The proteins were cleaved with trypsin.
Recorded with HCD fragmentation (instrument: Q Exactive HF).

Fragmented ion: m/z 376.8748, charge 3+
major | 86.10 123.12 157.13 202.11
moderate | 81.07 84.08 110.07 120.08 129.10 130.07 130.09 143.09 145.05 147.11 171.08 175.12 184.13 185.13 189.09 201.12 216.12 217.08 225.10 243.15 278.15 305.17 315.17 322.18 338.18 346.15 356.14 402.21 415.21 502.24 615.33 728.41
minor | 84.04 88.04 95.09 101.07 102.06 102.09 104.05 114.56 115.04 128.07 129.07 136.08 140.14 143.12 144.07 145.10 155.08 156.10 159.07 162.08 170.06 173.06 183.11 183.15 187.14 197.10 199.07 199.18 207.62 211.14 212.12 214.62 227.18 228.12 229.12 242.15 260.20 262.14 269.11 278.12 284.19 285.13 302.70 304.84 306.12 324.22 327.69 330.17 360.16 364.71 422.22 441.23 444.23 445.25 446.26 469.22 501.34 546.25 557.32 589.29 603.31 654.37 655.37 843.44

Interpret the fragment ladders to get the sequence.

The 3+ precursor at m/z 376.8748 corresponds to a neutral mass of 1127.603 Da.

Reading the y ions from the C-terminus, with water plus a proton (19.018) as the start:
y1 147.11: +128.09 = K
y2 278.15: +131.04 = M
y3 415.21: +137.06 = H
y4 502.24: +87.03 = S
y5 615.33: +113.09 = L/I
y6 728.41: +113.08 = L/I
y7 843.44: +115.03 = D
From the final y ion to the full peptide (MH+): 285.17 = unidentified residues

What the steps support is <285.17>DLLSHMK; they leave the rest open. Read L as L or I.

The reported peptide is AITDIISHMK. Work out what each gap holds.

Gap 285.17 -> AIT (285.169)
Calculated mass 1127.601 Da; observed 1127.603 Da.

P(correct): 99%
What each peak is: 86.10 L/I immonium; 157.13 a2; 502.24 y4; 615.33 y5; 84.08 K-NH3 immonium; 185.13 b2; 147.11 y1; 110.07 H immonium; 338.18 internal-ISH; 728.41 y6; 415.21 y3; 278.15 y2; 130.09 y1-NH3; 356.14 internal-SHM; 129.10 y1-H2O; 330.17 internal-ITD; 843.44 y7; 88.04 D immonium; 364.71 y6 2+; 104.05 M immonium; 422.22 y7 2+